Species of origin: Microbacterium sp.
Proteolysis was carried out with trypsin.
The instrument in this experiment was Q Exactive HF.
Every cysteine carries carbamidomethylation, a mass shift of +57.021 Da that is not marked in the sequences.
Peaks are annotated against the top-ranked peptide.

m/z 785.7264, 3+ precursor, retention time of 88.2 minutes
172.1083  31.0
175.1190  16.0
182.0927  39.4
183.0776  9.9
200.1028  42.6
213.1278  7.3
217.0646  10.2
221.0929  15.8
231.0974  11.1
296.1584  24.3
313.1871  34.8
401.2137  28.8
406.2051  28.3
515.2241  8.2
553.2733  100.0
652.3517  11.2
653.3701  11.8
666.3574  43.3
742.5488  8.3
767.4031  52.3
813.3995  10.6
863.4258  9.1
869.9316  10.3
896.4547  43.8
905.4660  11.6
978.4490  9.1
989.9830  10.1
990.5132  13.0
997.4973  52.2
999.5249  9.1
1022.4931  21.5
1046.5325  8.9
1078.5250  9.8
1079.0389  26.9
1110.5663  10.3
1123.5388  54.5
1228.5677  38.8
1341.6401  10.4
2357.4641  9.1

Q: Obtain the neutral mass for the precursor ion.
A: 2354.157 Da [(m/z − 1.00728) × 3].

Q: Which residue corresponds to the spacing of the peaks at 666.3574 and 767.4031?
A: Taking the difference yields 101.0457, in agreement with threonine (T), residue mass 101.0477.

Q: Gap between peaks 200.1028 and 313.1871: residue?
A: Subtraction gives 113.0843, which matches the residue mass of leucine or isoleucine (L/I) (113.0841).

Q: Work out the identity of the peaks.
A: 175.1190 = y1 +R | 406.2051 = y4 +SGS | 553.2733 = y5 +F | 666.3574 = y6 +I | 767.4031 = y7 +T | 896.4547 = y8 +E | 997.4973 = y9 +T | 200.1028 = b2 +QA | 313.1871 = b3 +L | 182.0927 = b2-H2O | 183.0776 = b2-NH3 | 296.1584 = b3-NH3 | 1228.5677 = b11-NH3 | 1341.6401 = b12-NH3 | 172.1083 = a2 | 231.0974 = int. TE | 515.2241 = int. NRDE

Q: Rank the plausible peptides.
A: QALSM(ox)AINRDEITETIFSGSR 0.99